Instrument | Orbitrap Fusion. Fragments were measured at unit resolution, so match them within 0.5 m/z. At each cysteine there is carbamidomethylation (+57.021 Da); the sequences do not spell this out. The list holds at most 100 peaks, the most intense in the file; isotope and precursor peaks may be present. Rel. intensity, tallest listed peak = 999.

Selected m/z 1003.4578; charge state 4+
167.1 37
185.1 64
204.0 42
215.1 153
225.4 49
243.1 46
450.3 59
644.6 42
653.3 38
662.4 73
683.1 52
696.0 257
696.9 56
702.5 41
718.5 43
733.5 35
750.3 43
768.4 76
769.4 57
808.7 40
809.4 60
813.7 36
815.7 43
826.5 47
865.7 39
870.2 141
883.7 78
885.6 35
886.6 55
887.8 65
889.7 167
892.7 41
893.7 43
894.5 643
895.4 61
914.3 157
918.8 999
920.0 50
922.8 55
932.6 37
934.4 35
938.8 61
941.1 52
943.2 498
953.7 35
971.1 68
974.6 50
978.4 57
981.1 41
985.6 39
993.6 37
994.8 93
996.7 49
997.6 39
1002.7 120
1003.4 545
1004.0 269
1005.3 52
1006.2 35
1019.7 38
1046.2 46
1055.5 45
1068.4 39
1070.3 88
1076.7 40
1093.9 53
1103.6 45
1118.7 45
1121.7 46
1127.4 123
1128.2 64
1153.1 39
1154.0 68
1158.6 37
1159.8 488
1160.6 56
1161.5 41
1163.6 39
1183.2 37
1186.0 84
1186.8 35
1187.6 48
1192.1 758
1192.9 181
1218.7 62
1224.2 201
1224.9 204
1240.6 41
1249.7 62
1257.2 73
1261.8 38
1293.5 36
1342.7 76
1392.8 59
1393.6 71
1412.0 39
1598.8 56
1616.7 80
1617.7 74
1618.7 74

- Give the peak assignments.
  185.1 = y1, 215.1 = a2, 243.1 = b2, 450.3 = y3, 662.4 = y5, 750.3 = b7, 826.5 = y14-H3PO4²⁺, 883.7 = y15-H3PO4²⁺, 941.1 = y16-H3PO4²⁺, 1070.3 = y18-H3PO4²⁺, 1103.6 = y9-H3PO4, 1127.4 = y19-H3PO4²⁺ or y29-H3PO4³⁺, 1159.8 = y29³⁺ or y30-H3PO4³⁺, 1224.9 = b22²⁺ or y31³⁺, 1249.7 = y21-H3PO4²⁺, 1342.7 = y23-H3PO4²⁺, 1616.7 = y13-H2O, 1617.7 = y13-H2O iso1

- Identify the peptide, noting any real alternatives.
  ELPPPSEEIK[+8.0142]TGEDEDEEDNDALLK[+8.0142]ENES[+79.9663]PDVR[+10.0083]R[+10.0083] (confidence 0.98)

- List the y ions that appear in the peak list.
  y1, y3 and y5.

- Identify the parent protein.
  THO complex subunit 1 (THOC1, Q96FV9), residues 532 to 565.

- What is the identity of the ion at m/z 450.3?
  The m/z 450.3 peak is y3, meaning the last 3 residues (VRR), charge 1+.